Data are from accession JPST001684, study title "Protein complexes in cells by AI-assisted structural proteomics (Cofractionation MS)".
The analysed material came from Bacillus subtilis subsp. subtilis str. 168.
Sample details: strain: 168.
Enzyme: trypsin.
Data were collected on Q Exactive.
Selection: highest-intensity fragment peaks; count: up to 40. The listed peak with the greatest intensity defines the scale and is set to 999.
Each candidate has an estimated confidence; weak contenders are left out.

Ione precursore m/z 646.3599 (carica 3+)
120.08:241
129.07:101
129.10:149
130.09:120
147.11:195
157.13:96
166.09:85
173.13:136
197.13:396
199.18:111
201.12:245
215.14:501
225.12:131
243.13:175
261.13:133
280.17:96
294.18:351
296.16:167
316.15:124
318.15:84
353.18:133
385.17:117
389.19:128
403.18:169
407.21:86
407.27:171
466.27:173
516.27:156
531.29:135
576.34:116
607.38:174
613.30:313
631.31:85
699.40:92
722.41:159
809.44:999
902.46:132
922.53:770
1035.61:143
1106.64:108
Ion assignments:
147.11 → y1 +K
294.18 → y2 +F
407.27 → y3 +L
607.38 → y5 +SL
722.41 → y6 +D
809.44 → y7 +S
922.53 → y8 +I
1035.61 → y9 +I
1106.64 → y10 +A
243.13 → b2 +EI
631.31 → b6
902.46 → b9 +LSA
129.10 → y1-H2O
130.09 → y1-NH3
225.12 → b2-H2O
296.16 → b3-H2O
353.18 → b4-H2O
466.27 → b5-H2O
613.30 → b6-H2O
215.14 → a2
129.07 → internal-AG
173.13 → internal-LS-CO
201.12 → internal-LS
261.13 → internal-LM(ox)
316.15 → internal-ISD
318.15 → internal-GLM(ox)
389.19 → internal-AGLM(ox)
403.18 → internal-ISDS
120.08 → Imm-F
Best candidate: EIAGLM(ox)LSAIISDSLLFK
Confidence: very high, 99%
Next best: none close
Formula: C88H149N19O27S | Share of listed intensity explained: 81% | Protein's organism: Bacillus subtilis | Measured neutral mass: 1936.058 Da | Order not shown by the fragments: E1-I2, A3-M6, L7-S8, S14-L15